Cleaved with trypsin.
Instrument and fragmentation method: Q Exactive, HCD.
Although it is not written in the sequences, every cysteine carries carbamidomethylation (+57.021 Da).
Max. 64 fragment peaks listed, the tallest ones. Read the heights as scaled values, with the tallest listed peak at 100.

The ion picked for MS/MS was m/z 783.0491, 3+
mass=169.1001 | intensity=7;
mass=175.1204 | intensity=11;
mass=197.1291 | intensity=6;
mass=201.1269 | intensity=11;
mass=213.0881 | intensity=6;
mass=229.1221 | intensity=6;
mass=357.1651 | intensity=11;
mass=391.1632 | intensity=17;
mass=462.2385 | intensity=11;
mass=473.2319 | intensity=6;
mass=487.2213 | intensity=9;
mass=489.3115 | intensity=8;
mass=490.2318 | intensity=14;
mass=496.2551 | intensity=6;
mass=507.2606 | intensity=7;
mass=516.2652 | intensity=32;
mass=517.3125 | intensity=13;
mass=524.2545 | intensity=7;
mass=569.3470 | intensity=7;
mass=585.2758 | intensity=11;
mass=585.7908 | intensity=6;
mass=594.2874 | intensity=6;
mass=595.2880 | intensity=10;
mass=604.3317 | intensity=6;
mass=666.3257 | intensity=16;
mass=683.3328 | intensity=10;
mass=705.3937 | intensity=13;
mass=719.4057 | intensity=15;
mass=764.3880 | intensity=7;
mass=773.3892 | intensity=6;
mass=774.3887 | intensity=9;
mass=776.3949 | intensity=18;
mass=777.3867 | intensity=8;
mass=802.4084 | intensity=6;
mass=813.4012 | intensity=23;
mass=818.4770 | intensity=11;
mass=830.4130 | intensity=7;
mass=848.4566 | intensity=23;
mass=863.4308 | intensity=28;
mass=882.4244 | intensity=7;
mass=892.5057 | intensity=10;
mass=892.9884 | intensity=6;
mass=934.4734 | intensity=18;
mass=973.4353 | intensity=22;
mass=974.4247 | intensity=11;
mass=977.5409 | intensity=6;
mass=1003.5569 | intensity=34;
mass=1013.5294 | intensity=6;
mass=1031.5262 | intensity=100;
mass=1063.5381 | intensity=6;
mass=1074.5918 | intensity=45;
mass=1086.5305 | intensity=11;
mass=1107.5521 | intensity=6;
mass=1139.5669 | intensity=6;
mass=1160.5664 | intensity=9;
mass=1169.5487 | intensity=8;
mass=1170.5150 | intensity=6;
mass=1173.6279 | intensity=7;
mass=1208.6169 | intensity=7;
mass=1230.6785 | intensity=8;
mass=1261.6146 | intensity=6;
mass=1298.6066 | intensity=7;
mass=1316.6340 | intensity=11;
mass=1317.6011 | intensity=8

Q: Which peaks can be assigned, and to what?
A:
175.1204 y1 +R
517.3125 y5
776.3949 y8 +GSD
863.4308 y9 +S
934.4734 y10 +A
1031.5262 y11 +P
516.2652 y11++
1160.5664 y12 +E
1261.6146 y13 +T
524.2545 b5
595.2880 b6 +A
666.3257 b7 +A
813.4012 b8 +F
973.4353 b9 +C
487.2213 b9++
1086.5305 b10 +L
594.2874 b11++ +T
1316.6340 b12 +E
1013.5294 y11-H2O
507.2606 y11-H2O++
1169.5487 b11-H2O
585.2758 b11-H2O++
1298.6066 b12-H2O
496.2551 a5
169.1001 internal PA
201.1269 internal SI

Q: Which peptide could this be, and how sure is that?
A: SGEHIAAFCLTEPASGSDAASIR
P(correct): 99%
Alternative assignments: none in contention